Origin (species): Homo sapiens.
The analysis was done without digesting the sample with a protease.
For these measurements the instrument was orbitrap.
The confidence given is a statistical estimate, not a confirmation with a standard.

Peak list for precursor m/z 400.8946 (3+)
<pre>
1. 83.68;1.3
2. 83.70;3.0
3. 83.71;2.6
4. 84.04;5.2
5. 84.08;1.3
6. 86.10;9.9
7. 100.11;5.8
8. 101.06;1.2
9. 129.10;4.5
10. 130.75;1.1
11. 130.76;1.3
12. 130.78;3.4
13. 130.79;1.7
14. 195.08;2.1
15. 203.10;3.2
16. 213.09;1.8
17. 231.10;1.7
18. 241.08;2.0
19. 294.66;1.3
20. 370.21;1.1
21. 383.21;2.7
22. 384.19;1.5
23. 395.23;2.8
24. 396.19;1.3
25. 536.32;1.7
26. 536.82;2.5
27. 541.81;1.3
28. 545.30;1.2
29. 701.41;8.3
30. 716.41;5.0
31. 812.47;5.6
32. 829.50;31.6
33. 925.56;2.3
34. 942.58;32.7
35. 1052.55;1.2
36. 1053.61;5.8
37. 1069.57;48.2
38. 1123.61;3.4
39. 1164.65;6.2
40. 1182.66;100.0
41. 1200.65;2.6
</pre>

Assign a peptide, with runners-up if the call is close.
1) EEIKREQRL: 90%
2) EEIKRQRIE: 5%

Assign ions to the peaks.
84.04 E-H2O immonium | 84.08 K-NH3 immonium | 86.10 L/I immonium | 231.10 a2 | 241.08 b2-H2O | 536.32 y8²⁺ | 545.30 y4 | 701.41 y5 | 812.47 y6-NH3 | 829.50 y6 | 925.56 y7-NH3 | 942.58 y7 | 1052.55 b8-NH3 | 1053.61 y8-H2O | 1069.57 b8

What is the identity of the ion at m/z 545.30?
The ion at m/z 545.30 is y4, corresponding to the last 4 residues (EQRL), charge 1+.

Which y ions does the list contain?
y4, y5, y6, y7 and y8.

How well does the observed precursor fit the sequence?
Computed m/z 400.8947, giving -0.2 ppm error.

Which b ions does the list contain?
b8.